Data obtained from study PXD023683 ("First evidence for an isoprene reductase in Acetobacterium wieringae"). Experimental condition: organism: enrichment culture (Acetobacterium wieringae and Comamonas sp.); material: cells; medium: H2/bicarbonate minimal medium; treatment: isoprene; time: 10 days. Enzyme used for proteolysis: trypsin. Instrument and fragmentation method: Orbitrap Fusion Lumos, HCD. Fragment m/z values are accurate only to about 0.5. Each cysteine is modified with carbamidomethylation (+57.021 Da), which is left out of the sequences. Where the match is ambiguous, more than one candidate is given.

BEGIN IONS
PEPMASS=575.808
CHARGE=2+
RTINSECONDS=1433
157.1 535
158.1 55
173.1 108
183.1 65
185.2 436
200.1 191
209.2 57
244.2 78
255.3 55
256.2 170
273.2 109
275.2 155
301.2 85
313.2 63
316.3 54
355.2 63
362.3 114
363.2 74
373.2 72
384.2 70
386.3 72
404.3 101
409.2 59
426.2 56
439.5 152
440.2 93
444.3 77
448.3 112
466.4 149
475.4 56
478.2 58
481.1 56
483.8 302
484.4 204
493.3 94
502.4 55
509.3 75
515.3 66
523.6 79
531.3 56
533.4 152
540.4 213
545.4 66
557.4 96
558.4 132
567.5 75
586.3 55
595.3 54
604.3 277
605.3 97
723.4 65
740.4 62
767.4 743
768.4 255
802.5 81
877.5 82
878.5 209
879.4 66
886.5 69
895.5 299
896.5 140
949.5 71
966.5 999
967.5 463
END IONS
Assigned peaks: 275.2 y2; 404.3 y3; 533.4 y4; 604.3 y5; 767.4 y6; 895.5 y7; 448.3 y7 2+; 966.5 y8; 483.8 y8 2+; 540.4 y9 2+; 185.2 b2; 256.2 b3; 384.2 b4; 386.3 y3-H2O; 515.3 y4-H2O; 586.3 y5-H2O; 877.5 y7-H2O; 878.5 y7-NH3; 949.5 y8-NH3; 157.1 a2; 605.3 y5 isotope; 768.4 y6 isotope; 879.4 y7-NH3 isotope; 896.5 y7 isotope; 967.5 y8 isotope
What it could be:
#1 ALAQYAEEKK (99%)
Mods: none; Molecular formula: C51H83N13O17; Monoisotopic mass: 1149.6030 Da; Neutral mass: 1149.601 Da